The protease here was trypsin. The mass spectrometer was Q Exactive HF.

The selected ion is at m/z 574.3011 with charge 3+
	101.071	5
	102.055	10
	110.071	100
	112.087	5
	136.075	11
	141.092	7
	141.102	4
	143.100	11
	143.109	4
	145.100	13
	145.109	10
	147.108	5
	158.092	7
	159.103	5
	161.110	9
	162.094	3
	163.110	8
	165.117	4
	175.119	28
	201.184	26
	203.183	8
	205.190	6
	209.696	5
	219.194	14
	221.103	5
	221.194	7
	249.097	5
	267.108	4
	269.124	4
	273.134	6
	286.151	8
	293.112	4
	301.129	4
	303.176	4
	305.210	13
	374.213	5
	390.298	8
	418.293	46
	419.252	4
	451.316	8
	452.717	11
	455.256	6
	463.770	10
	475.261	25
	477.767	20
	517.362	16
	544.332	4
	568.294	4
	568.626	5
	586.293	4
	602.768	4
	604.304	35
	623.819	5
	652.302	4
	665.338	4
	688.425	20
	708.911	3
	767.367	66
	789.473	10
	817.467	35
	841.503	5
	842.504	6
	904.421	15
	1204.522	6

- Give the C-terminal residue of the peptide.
  Arginine, written R.

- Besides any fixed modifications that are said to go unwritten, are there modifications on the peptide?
  Yes, list an iTRAQ 8-plex tag on the N-terminus.

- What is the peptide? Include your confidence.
  (itraq8)-IVGNEHYETAQR, 99%

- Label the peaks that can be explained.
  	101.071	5 [imm Q]
	102.055	10 [imm E]
	110.071	100 [imm H]
	112.087	5 [imm R-NH3]
	136.075	11 [imm Y]
	141.092	7 [n/a]
	141.102	4 [n/a]
	143.100	11 [n/a]
	143.109	4 [n/a]
	145.100	13 [n/a]
	145.109	10 [n/a]
	147.108	5 [n/a]
	158.092	7 [y1-NH3]
	159.103	5 [n/a]
	161.110	9 [n/a]
	162.094	3 [n/a]
	163.110	8 [n/a]
	165.117	4 [n/a]
	175.119	28 [y1]
	201.184	26 [n/a]
	203.183	8 [n/a]
	205.190	6 [n/a]
	209.696	5 [n/a]
	219.194	14 [n/a]
	221.103	5 [n/a]
	221.194	7 [n/a]
	249.097	5 [internal EH-H2O]
	267.108	4 [internal EH]
	269.124	4 [n/a]
	273.134	6 [internal HY-CO]
	286.151	8 [y2-NH3]
	293.112	4 [internal YE]
	301.129	4 [internal HY]
	303.176	4 [y2]
	305.210	13 [whole tag]
	374.213	5 [y3]
	390.298	8 [a1]
	418.293	46 [b1]
	419.252	4 [n/a]
	451.316	8 [n/a]
	452.717	11 [y7 2+]
	455.256	6 [n/a]
	463.770	10 [n/a]
	475.261	25 [y4]
	477.767	20 [b6 2+]
	517.362	16 [b2]
	544.332	4 [n/a]
	568.294	4 [prec-H2O 3+]
	568.626	5 [prec-NH3 3+]
	586.293	4 [y5-H2O]
	602.768	4 [y10 2+]
	604.304	35 [y5]
	623.819	5 [b8 2+]
	652.302	4 [y11 2+]
	665.338	4 [b9-H2O 2+]
	688.425	20 [b4]
	708.911	3 [n/a]
	767.367	66 [y6]
	789.473	10 [a5]
	817.467	35 [b5]
	841.503	5 [n/a]
	842.504	6 [n/a]
	904.421	15 [y7]
	1204.522	6 [y10]

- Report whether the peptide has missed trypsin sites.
  Zero.

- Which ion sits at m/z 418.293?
  Assignment for m/z 418.293: b1, i.e. the first residue (I), charge 1+.

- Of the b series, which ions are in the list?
  b1, b2, b4, b5, b6 and b8.

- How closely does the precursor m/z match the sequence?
  Error in ppm: -1.9 (calculated m/z 574.3022).